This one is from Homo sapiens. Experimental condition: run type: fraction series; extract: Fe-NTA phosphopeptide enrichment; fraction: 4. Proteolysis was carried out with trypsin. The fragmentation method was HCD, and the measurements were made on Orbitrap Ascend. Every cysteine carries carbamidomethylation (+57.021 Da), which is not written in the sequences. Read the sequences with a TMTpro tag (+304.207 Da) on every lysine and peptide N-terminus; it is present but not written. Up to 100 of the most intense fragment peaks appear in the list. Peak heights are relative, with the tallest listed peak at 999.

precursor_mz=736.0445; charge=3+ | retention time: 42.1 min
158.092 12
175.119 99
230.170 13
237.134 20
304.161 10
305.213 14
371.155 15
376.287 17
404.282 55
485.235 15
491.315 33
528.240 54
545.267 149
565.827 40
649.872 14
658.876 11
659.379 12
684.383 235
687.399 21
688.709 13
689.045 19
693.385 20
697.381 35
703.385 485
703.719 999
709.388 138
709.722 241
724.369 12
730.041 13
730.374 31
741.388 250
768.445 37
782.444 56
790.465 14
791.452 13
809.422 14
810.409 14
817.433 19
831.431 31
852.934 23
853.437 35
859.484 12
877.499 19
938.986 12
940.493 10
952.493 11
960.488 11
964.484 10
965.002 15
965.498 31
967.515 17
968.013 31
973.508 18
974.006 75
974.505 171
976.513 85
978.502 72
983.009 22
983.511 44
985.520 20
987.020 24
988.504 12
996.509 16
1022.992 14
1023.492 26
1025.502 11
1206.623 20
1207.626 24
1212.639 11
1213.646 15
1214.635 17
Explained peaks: 175.12 y1 | 304.16 y2 | 545.27 y5 | 741.39 y7 | 404.28 b1 | 491.32 b2 | 790.47 b5 | 877.50 b6 | 565.83 b8++ | 649.87 b10++ | 831.43 b13++ | 158.09 y1-NH3 | 528.24 y5-NH3 | 810.41 y8-H3PO4 | 978.50 y10-H3PO4 | 809.42 y16-H3PO4++ | 852.93 y17-H3PO4++ | 859.48 b6-H2O | 684.38 b11-H3PO4++ | 782.44 b13-H3PO4++ | 967.52 b17-H3PO4++ | 376.29 a1 | 703.39 prec-H3PO4+++ | 730.04 prec-H2O+++ | 730.37 prec-NH3+++ | 371.16 internal-PGSE | 305.21 whole tag | 703.72 prec-H3PO4+++ 13C | 853.44 y17-H3PO4++ 13C | 968.01 b17-H3PO4++ 13C
Best candidate: VSPTTSPRPAS[+79.9663]PVPGSER
Probability correct: 99%
Chemical formula: C85[13C]7H154N25[15N]2O33P
Theoretical neutral mass: 2205.1116 Da
Explained intensity: 68%
Bond coverage: 10 of 17
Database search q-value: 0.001
Species: Homo sapiens
Neutral mass: 2205.112 Da
Residues the ladder does not order: P3-T5, P7-R8, P9-A10, P12-V13, P14-S16